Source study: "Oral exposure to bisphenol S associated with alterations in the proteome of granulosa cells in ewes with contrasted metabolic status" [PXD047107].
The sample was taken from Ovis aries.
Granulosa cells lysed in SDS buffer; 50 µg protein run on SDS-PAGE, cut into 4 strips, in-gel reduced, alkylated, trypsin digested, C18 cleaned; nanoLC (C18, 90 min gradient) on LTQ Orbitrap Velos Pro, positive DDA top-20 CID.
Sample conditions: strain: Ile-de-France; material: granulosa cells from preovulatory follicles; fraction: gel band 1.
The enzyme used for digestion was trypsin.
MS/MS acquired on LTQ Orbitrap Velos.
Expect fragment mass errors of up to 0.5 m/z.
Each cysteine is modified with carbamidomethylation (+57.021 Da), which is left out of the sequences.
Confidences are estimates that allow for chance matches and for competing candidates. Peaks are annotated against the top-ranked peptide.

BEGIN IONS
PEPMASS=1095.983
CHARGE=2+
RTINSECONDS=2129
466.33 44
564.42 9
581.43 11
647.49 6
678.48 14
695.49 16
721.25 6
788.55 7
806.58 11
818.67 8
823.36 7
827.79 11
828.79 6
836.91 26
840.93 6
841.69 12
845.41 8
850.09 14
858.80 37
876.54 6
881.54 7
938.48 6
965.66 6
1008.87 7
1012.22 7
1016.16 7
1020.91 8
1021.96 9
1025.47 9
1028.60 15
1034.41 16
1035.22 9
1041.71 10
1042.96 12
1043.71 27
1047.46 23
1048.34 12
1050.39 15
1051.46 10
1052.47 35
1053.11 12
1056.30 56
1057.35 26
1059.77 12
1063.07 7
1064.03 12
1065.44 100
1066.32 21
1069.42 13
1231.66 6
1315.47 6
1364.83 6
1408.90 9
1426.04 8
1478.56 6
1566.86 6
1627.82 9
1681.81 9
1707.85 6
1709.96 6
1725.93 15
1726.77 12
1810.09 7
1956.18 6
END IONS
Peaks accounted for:
- y3, 466.33
- y4, 581.43
- y5, 695.49
- y7, 881.54
- b16, 1725.93
- y4-NH3, 564.42
- y5-NH3, 678.48
- y8-NH3, 965.66
- b14-H2O, 1478.56
- b16-H2O, 1707.85
- b16 isotope, 1726.77
Putative IDs:
1. TSTADYASFKVTGENDKYR with a calcium ion in place of two protons (+37.947 Da) (unlocalised) | 40%
Observed mass: 2189.951 Da